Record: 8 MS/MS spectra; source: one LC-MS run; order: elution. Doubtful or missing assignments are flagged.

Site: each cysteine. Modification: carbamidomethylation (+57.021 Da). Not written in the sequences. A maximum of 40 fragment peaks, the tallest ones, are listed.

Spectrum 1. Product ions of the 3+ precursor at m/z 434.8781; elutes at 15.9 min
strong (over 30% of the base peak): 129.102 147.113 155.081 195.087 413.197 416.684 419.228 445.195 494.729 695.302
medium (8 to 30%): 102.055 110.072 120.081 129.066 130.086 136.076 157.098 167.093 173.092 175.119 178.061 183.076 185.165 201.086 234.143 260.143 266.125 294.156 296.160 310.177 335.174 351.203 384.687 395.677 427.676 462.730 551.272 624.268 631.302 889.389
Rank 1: EALVGHAM(+15.99)ENSK picked at isotope +1
Probability correct: 99%
Not ruled out: nothing close
Fragment ions: {"y_1": 147.11, "y_2": 234.14, "y_5": 624.27, "y_6": 695.30, "y_7^2": 416.68, "y_8": 889.39, "y_8^2": 445.20, "y_9^2": 494.73, "y_10^2": 551.27, "b_2": 201.09, "b_8^2": 413.20, "y_1-H2O": 129.10, "y_1-NH3": 130.09, "y_6-CH4SO": 631.30, "y_7-CH4SO^2": 384.69, "y_9-CH4SO^2": 462.73, "b_2-H2O": 183.08, "b_3-H2O": 296.16, "a_1": 102.06, "a_2": 173.09, "VG internal": 157.10, "GH-CO internal": 167.09, "GH internal": 195.09, "GHA internal": 266.13, "VGH internal": 294.16, "H immonium": 110.07}

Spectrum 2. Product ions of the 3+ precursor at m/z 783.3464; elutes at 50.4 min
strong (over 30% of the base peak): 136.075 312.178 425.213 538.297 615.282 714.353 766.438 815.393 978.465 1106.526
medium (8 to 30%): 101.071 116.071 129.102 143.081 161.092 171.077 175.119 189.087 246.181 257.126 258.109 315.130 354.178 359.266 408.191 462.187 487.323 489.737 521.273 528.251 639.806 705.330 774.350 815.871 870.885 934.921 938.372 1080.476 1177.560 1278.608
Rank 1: STSGEQQGYMTAQYTVSSEHR picked at isotope +1
Probability correct: 95%
Not ruled out: nothing close
Fragment ions: {"y_1": 175.12, "y_2": 312.18, "y_4": 528.25, "y_5": 615.28, "y_6": 714.35, "y_7": 815.39, "y_8": 978.47, "y_8^2": 489.74, "y_9": 1106.53, "y_10": 1177.56, "y_11": 1278.61, "y_11^2": 639.81, "y_12^2": 705.33, "b_2": 189.09, "b_5": 462.19, "b_9": 938.37, "y_15-NH3^2": 870.89, "y_16-NH3^2": 934.92, "b_2-H2O": 171.08, "b_3-H2O": 258.11, "b_4-H2O": 315.13, "a_2": 161.09, "QQ internal": 257.13, "Q immonium": 101.07, "Y immonium": 136.08}

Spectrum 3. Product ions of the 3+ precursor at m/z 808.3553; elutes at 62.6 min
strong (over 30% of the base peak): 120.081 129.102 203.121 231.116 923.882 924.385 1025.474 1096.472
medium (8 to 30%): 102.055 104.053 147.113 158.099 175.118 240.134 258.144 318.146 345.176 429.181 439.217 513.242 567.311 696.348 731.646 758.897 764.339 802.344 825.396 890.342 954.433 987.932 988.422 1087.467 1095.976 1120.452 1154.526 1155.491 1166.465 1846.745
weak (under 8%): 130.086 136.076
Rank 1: MVSEKPMDDSFEAEEEKYEK picked at isotope +2
Probability correct: 99%
Not ruled out: nothing close
Fragment ions: {"y_1": 147.11, "y_3": 439.22, "y_4": 567.31, "y_5": 696.35, "y_6": 825.40, "y_7": 954.43, "y_8": 1025.47, "y_8^2": 513.24, "y_9": 1154.53, "y_15": 1846.75, "y_15^2": 923.88, "y_16^2": 987.93, "y_18^2": 1095.98, "b_2": 231.12, "b_3": 318.15, "b_10": 1120.45, "y_1-H2O": 129.10, "y_1-NH3": 130.09, "y_2-H2O": 258.14, "y_18-NH3^2": 1087.47, "b_4-H2O": 429.18, "a_2": 203.12, "SEK internal": 345.18, "E immonium": 102.06, "M immonium": 104.05, "F immonium": 120.08, "Y immonium": 136.08, "y_15^2+i": 924.39, "y_18^2+i": 1096.47}

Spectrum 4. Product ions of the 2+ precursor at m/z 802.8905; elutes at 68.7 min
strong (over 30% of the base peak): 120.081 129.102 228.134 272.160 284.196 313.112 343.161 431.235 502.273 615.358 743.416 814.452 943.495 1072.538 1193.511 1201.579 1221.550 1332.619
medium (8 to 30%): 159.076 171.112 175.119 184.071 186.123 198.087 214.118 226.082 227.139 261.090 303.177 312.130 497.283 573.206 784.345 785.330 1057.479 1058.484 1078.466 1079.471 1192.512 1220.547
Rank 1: SALMEEEAQLAQQR picked at isotope +1
Probability correct: 99%
Not ruled out: nothing close
Fragment ions: {"y_1": 175.12, "y_2": 303.18, "y_3": 431.24, "y_4": 502.27, "y_5": 615.36, "y_6": 743.42, "y_7": 814.45, "y_8": 943.50, "y_9": 1072.54, "y_10": 1201.58, "y_11": 1332.62, "b_2": 159.08, "b_3": 272.16, "ME internal": 261.09}

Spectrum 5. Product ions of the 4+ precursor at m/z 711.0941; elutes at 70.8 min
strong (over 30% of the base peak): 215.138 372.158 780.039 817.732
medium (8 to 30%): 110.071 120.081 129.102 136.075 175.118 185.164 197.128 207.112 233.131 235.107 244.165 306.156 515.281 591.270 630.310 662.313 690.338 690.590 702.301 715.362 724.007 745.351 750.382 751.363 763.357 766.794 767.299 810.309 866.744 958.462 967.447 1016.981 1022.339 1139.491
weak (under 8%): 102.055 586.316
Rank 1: EIM(+15.99)LPAHVEESVTETEADKEAPSSPK picked at isotope +1
Probability correct: 90%
Not ruled out: nothing close
Fragment ions: {"y_2": 244.17, "y_5": 515.28, "y_6": 586.32, "y_7": 715.36, "y_12^2": 630.31, "y_14^2": 745.35, "y_18^2": 967.45, "y_19^2": 1016.98, "y_20^3": 724.01, "y_22^3": 780.04, "y_23^3": 817.73, "y_24^3": 866.74, "y_1-H2O": 129.10, "b_3-H2O": 372.16, "a_1": 102.06, "a_2": 215.14, "PAH internal": 306.16, "H immonium": 110.07}

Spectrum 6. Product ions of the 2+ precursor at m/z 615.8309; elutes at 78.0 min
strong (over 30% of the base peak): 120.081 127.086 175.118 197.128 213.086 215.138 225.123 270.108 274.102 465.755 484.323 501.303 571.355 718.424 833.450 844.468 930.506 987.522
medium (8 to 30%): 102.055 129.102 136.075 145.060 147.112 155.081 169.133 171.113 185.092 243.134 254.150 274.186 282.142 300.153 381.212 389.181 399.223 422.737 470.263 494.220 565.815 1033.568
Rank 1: ELGPDFSPIVR picked at isotope +1
Probability correct: 99%
Not ruled out: nothing close
Fragment ions: {"y_1": 175.12, "y_2": 274.19, "y_4": 484.32, "y_5": 571.36, "y_6": 718.42, "y_7": 833.45, "y_8": 930.51, "y_8^2": 465.76, "y_9": 987.52, "b_2": 243.13, "b_3": 300.15, "b_2-H2O": 225.12, "b_3-H2O": 282.14, "b_5-H2O": 494.22, "a_1": 102.06, "a_2": 215.14, "GP-CO internal": 127.09, "GP internal": 155.08, "LG internal": 171.11, "SP internal": 185.09, "PD internal": 213.09, "GPD internal": 270.11, "F immonium": 120.08}

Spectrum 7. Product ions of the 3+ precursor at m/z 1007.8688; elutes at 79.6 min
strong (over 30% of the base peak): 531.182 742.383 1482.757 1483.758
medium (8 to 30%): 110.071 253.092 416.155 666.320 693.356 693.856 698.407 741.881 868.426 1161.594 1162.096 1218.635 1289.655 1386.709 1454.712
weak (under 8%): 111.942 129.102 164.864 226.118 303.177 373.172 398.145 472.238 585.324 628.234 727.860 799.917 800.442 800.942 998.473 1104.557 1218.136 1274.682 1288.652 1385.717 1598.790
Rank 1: DKEVILPQEVITSIPAHEEIKEEASSK picked at isotope +2
Probability correct: 60%
Not ruled out: nothing close
Fragment ions: {"y_13": 1454.71, "y_13^2": 727.86, "y_21^2": 1161.59, "y_22^2": 1218.14, "y_23^2": 1274.68, "b_3": 373.17, "b_4": 472.24, "b_5": 585.32, "b_6": 698.41, "y_1-H2O": 129.10, "y_20-NH3^2": 1104.56, "b_2-H2O": 226.12, "H immonium": 110.07, "y_21^2+i": 1162.10, "y_22^2+i": 1218.64}

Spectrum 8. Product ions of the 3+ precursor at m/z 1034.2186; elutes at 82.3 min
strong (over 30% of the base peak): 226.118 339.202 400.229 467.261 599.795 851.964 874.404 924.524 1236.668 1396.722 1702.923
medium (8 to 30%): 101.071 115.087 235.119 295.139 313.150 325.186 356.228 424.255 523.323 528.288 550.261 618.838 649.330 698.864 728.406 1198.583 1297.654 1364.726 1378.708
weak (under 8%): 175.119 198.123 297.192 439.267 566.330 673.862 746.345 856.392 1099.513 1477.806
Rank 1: HPGDEPLQPQVVVPQLQPSQPVSLQPQR picked at isotope +2
Probability correct: 99%
Not ruled out: nothing close
Fragment ions: {"y_1": 175.12, "y_3": 400.23, "y_4": 528.29, "y_6": 728.41, "y_8": 924.52, "y_11": 1236.67, "y_11^2": 618.84, "y_12": 1364.73, "y_13": 1477.81, "y_15": 1702.92, "y_15^2": 851.96, "b_2": 235.12, "b_7": 746.35, "b_8": 874.40, "b_10": 1099.51, "b_10^2": 550.26, "b_11": 1198.58, "b_11^2": 599.80, "b_12": 1297.65, "b_12^2": 649.33, "b_13": 1396.72, "b_13^2": 698.86, "y_12-H2O^2": 673.86, "b_8-H2O": 856.39, "b_13-H2O": 1378.71, "QP-CO internal": 198.12, "QP internal": 226.12, "QPS-H2O internal": 295.14, "QPS internal": 313.15, "PQV internal": 325.19, "PLQ internal": 339.20, "PQVV internal": 424.26, "LQPQ internal": 467.26, "PQVVV internal": 523.32, "Q immonium": 101.07}

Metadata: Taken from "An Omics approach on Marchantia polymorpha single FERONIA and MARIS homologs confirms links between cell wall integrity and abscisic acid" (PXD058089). Sample from Marchantia polymorpha. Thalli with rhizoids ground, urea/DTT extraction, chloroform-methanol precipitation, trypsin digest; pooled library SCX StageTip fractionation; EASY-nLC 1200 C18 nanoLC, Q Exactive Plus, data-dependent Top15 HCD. Sample conditions: run type: fraction series; material: thallus with rhizoids; pooled conditions: Tak-1, Tak-2, Mpfer-1, Mpmri-1; extract: strong cation exchange fractionation; fraction: SCX fraction 7. The protein sample was treated with trypsin for digestion. How were the spectra acquired? On Q Exactive Plus, using HCD.